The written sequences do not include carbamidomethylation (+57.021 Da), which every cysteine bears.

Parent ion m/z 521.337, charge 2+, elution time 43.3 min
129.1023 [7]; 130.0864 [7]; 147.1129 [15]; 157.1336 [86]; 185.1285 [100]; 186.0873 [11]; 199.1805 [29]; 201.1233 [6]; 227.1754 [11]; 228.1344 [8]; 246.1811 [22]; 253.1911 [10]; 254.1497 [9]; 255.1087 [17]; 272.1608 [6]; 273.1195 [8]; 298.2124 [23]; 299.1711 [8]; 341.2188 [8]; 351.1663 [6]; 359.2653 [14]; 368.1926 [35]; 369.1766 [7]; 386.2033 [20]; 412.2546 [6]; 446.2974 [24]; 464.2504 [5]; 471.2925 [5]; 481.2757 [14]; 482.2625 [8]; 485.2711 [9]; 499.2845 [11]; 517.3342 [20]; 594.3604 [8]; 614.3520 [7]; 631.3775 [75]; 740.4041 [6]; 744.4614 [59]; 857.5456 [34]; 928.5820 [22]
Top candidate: LALLNASLVK (prob. 99%)
Modifications: none; Elemental formula: C48H88N12O13; Monoisotopic mass: 1040.6594 Da; Stretches of unproven order: none
Fragment annotation:
m/z 129.1023: y(1)-H2O
m/z 130.0864: y(1)-NH3
m/z 147.1129: y(1)
m/z 157.1336: a(2)
m/z 185.1285: b(2)
m/z 186.0873: internal NA
m/z 199.1805: internal LL-CO
m/z 201.1233: internal SL
m/z 227.1754: internal LL
m/z 228.1344: internal LN
m/z 246.1811: y(2)
m/z 254.1497: internal ASL-H2O
m/z 255.1087: internal NAS-H2O
m/z 272.1608: internal ASL
m/z 273.1195: internal NAS
m/z 298.2124: b(3)
m/z 299.1711: internal LNA
m/z 341.2188: internal LLN
m/z 359.2653: y(3)
m/z 386.2033: internal LNAS
m/z 412.2546: internal ALLN
m/z 446.2974: y(4)
m/z 517.3342: y(5)
m/z 614.3520: y(6)-NH3
m/z 631.3775: y(6)
m/z 744.4614: y(7)
m/z 857.5456: y(8)
m/z 928.5820: y(9)

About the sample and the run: Sample conditions: run type: standard. Note that fragmentation was by HCD. These are synthetic peptides, not a digest.